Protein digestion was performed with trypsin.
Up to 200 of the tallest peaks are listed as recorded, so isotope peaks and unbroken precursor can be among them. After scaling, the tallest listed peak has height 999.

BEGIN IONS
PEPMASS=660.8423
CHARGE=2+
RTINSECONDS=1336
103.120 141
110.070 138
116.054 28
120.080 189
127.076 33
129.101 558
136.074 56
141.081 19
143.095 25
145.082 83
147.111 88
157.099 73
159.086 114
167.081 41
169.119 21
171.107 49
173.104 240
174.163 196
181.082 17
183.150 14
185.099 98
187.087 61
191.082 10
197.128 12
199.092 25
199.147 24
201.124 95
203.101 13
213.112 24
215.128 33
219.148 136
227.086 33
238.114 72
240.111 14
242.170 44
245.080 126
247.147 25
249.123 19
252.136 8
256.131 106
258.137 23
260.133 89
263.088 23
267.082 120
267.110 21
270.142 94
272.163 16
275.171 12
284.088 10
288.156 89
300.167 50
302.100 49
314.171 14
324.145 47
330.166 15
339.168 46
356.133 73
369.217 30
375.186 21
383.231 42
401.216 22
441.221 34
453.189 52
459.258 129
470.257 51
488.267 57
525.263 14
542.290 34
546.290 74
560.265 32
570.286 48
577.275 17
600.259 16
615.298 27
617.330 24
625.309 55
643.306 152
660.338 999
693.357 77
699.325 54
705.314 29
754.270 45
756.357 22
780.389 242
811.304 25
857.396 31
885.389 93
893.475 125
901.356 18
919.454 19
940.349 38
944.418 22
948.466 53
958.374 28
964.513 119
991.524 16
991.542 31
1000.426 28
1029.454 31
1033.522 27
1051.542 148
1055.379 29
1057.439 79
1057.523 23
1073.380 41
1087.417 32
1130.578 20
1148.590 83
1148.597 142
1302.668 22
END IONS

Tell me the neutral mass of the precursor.
(m/z − 1.00728) × 2 = 1319.670 Da.

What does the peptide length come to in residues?
13 residues in total.

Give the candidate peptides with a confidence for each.
ATPSALSFSPSQK
ID confidence: 99%

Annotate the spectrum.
[(120.080, "imm F"), (129.101, "y1-H2O"), (147.111, "y1"), (252.136, "b3-H2O"), (256.131, "int PSA"), (270.142, "b3"), (272.163, "int SAL"), (275.171, "y2"), (339.168, "b4-H2O"), (459.258, "y4"), (546.290, "y5"), (693.357, "y6"), (780.389, "y7"), (893.475, "y8"), (964.513, "y9"), (1033.522, "y10-H2O"), (1051.542, "y10"), (1130.578, "y11-H2O"), (1148.597, "y11")]

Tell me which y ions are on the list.
y1, y2, y4, y5, y6, y7, y8, y9, y10 and y11.

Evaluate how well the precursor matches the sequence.
The theoretical value, m/z 660.8433, yields a relative error of -1.6 ppm.

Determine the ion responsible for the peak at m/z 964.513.
The identity of the m/z 964.513 peak is y9: the last 9 residues (ALSFSPSQK), charge 1+.

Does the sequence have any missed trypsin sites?
Zero missed sites.